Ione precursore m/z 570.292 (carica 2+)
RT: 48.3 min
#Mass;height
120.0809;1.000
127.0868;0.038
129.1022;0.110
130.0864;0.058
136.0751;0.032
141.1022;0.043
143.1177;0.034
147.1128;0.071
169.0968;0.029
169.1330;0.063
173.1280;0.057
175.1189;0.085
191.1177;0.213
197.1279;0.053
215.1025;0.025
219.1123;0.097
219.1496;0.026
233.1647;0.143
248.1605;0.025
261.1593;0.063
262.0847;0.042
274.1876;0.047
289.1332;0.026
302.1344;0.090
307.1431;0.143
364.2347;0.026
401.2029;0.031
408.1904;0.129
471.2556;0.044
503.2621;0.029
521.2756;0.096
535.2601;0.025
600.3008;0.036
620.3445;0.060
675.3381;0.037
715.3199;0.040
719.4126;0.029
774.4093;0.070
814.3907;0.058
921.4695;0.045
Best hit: FASDVVLTC(+57.02)K - confident, 99%
Formula: C50H82N12O16S | Intensity explained: 68% | Protein's organism: Proteus mirabilis | Observed mass: 1138.569 Da | Order not fixed by the main ion series: F1-A2, S3-D4
Annotation: imm(F) = 120.08, y1-H2O = 129.10, y1-NH3 = 130.09, y1 = 147.11, a2 = 191.12, int DV = 215.10, b2 = 219.11, int TC(+57.02) = 262.08, y2-H2O = 289.13, int SDV = 302.13, y2 = 307.14, int SDVV = 401.20, y3 = 408.19, y4-H2O = 503.26, y4 = 521.28, y5 = 620.34, y6 = 719.41, y8 = 921.47

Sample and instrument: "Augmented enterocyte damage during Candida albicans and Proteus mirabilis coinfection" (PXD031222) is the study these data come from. The study's record names Candida albicans and Proteus mirabilis HI4320. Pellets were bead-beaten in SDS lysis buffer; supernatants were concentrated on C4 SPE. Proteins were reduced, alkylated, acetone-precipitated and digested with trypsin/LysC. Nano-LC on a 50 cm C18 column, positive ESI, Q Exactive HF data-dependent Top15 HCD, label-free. Conditions of this sample: strain: HI4320; medium: KBM cell culture medium; treatment: none (unconditioned medium); time: 5 h. Proteins were proteolysed with trypsin. Measurements were performed with Q Exactive HF as the instrument.